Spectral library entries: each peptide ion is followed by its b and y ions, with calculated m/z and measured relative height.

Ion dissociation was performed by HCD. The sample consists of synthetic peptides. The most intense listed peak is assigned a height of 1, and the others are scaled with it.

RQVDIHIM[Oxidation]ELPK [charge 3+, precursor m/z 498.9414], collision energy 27
147.113 ... 0.05 <y(1)>
244.166 ... 0.29 <y(2)>
357.250 ... 0.05 <y(3)>
373.709 ... 0.02 <y(6)^2>
375.206 ... 0.33 <b(6)^2>
431.748 ... 0.08 <b(7)^2>
442.239 ... 0.24 <y(7)^2>
486.292 ... 0.02 <y(4)>
498.781 ... 1.00 <y(8)^2>
505.266 ... 0.16 <b(8)^2>
556.294 ... 0.04 <y(9)^2>
569.787 ... 0.74 <b(9)^2>
612.346 ... 0.40 <b(5)>
626.329 ... 0.44 <b(10)^2>
633.328 ... 0.12 <y(5)>
674.856 ... 0.01 <b(11)^2>
746.412 ... 0.24 <y(6)>
749.405 ... 0.08 <b(6)>
862.489 ... 0.03 <b(7)>
883.471 ... 0.02 <y(7)>

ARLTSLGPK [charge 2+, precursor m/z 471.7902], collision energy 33
147.113 ... 0.22 <y(1)>
228.146 ... 0.06 <b(2)>
244.166 ... 0.55 <y(2)>
301.187 ... 0.48 <y(3)>
350.211 ... 0.01 <b(7)^2>
414.271 ... 0.06 <y(4)>
436.272 ... 0.02 <y(8)^2>
442.277 ... 0.06 <b(4)>
501.303 ... 0.10 <y(5)>
529.309 ... 0.26 <b(5)>
602.351 ... 0.10 <y(6)>
642.393 ... 0.29 <b(6)>
699.415 ... 1.00 <b(7)>
715.435 ... 0.27 <y(7)>

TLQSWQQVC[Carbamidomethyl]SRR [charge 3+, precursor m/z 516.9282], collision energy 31
175.119 ... 0.20 <y(1)>
215.139 ... 0.18 <b(2)>
343.198 ... 0.04 <b(3)>
403.208 ... 0.06 <y(6)^2>
430.230 ... 0.03 <b(4)>
467.238 ... 0.14 <y(7)^2>
560.277 ... 0.26 <y(8)^2>
603.793 ... 0.59 <y(9)^2>
667.823 ... 1.00 <y(10)^2>
677.351 ... 0.02 <y(5)>
724.365 ... 0.07 <y(11)^2>